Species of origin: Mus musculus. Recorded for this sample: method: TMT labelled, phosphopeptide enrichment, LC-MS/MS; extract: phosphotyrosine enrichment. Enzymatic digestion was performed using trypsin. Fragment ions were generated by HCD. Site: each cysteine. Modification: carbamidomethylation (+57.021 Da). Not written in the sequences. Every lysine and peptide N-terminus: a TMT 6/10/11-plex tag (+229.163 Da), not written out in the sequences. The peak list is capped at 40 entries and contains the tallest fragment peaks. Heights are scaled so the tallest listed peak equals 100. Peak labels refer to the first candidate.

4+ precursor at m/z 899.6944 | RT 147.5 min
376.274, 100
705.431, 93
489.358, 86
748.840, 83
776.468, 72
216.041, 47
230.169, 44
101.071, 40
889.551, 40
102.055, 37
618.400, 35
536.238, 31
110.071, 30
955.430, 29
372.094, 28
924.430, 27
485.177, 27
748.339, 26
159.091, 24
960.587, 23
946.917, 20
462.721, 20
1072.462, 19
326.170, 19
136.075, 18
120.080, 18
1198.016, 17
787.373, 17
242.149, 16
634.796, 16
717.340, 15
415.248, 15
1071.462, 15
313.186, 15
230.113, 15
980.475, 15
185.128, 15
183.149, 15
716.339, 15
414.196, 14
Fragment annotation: 376.274 = y1, 489.358 = y2, 618.400 = y3, 705.431 = y4, 776.468 = y5, 889.551 = y6, 960.587 = y7, 415.248 = b2, 787.373 = b5, 924.430 = b6, 462.721 = b6^2+, 1071.462 = b7, 536.238 = b7^2+, 748.339 = b11^2+, 185.128 = int(AL), 230.113 = int(TQ), 242.149 = int(QI), 313.186 = int(LQA), 372.094 = int(Y(ph)Q), 414.196 = int(PSTQ), 485.177 = int(QIY(ph)), 101.071 = imm Q, 102.055 = imm E, 110.071 = imm H, 136.075 = imm Y, 216.041 = imm Y(ph), 230.169 = whole tag, 748.840 = b11^2+ iso1, 1072.462 = b7 iso1
Hits:
1. QGENEHM(ox)PVNNPSTQIY(ph)QLQALASELK at M+2, 65%
2. QGENEHM(ox)PVNNPS(ph)TQIYQLQALASELK at M+2, 10%
3. QGENEHM(ox)PVNNPST(ph)QIYQLQALASELK at M+2, 10%